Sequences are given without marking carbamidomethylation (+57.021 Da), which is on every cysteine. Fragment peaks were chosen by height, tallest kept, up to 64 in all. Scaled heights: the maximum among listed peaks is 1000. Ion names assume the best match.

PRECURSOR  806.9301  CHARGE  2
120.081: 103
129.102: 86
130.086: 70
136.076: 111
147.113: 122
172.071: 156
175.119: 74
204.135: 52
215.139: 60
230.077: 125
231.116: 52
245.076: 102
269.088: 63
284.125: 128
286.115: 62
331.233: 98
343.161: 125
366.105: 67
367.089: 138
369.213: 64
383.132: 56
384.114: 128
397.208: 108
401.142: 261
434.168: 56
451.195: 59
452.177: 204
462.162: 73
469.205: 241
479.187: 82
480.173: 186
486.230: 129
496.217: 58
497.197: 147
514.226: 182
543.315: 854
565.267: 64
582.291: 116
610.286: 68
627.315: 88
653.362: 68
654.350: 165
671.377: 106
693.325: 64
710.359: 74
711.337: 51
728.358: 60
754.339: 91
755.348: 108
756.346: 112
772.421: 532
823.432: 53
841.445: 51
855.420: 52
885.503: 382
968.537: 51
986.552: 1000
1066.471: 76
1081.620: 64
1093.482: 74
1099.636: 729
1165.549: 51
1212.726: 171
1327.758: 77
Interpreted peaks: y1 at 147.113, y3 at 331.233, y5 at 543.315, y6 at 671.377, y7 at 772.421, y8 at 885.503, y9 at 986.552, y10 at 1099.636, y11 at 1212.726, y12 at 1327.758, b2 at 172.071, b3 at 286.115, b4 at 401.142, b5 at 514.226, b6 at 627.315, b7 at 728.358, b8 at 841.445, y1-H2O at 129.102, y1-NH3 at 130.086, y6-H2O at 653.362, y6-NH3 at 654.350, y9-H2O at 968.537, y10-H2O at 1081.620, b3-NH3 at 269.088, b4-H2O at 383.132, b4-NH3 at 384.114, b5-H2O at 496.217, b5-NH3 at 497.197, b6-NH3 at 610.286, b7-NH3 at 711.337, b8-H2O at 823.432, a5 at 486.230, int LT at 215.139, int ND at 230.077, int PDA at 284.125, int NDL at 343.161, int PDAI at 397.208
Likeliest peptide: GNNDLLTLTQPDAIK
Confidence: 99%
Other possibilities: -
Precursor error: -0.7 ppm; Bonds covered: 11 of 14

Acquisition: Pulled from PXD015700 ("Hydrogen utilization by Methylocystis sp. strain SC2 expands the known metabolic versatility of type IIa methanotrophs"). Biological source: Methylocystis hydrogenophila. Sample details: strain: SC2; material: cells. The digest was prepared with trypsin. Source instrument: Q Exactive.